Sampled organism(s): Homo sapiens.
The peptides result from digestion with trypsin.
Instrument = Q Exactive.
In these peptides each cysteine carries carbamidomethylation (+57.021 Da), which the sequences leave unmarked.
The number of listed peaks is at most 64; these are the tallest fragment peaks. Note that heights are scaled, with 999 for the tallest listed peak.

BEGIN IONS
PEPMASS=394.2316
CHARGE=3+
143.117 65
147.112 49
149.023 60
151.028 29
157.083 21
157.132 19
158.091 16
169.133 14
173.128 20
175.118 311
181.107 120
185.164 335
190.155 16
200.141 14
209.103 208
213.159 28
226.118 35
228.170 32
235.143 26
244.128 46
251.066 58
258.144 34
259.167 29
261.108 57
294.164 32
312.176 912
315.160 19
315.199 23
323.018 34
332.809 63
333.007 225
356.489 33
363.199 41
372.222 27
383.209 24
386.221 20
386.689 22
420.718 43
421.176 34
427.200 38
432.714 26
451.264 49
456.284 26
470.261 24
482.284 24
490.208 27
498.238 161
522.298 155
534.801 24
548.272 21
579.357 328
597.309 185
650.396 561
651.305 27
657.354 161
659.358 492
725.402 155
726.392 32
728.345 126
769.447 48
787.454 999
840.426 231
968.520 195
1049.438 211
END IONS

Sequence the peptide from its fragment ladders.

The 3+ precursor ion, m/z 394.2316, has neutral mass 1179.673 Da.

y ladder from the C-terminus, baseline water + proton = 19.018:
y1 175.118: +156.100 = R
y2 312.176: +137.058 = H
y3 427.200: +115.024 = D
y4 498.238: +71.038 = A
y5 597.309: +99.071 = V
y6 725.402: +128.093 = K
y7 840.426: +115.024 = D
y8 968.520: +128.094 = K
Between the last y ion and the whole peptide (MH+): 212.16 = a gap (could be L/I + V, in either order)

The b series goes from the N-terminus, and its starting value is a proton (1.007):
b2 213.159: +212.152 = a gap (could be L/I + V, in either order)
b4 456.284: +243.125 = a gap (could be D + K, or R + S, in either order)

Partial sequence: {212.152}KDKVADHR.

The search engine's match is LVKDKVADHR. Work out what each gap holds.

- LV: calculated 212.152, observed 212.152
Peptide mass: 1179.672 Da (calculated).

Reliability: 99%
Annotation:
| m/z | ion |
|---|---|
| 158.091 | y1-NH3 |
| 175.118 | y1 |
| 185.164 | a2 |
| 213.159 | b2 |
| 294.164 | y2-H2O |
| 312.176 | y2 |
| 372.222 | int KDK |
| 420.718 | y7++ |
| 427.200 | y3 |
| 456.284 | b4 |
| 498.238 | y4 |
| 597.309 | y5 |
| 725.402 | y6 |
| 840.426 | y7 |
| 968.520 | y8 |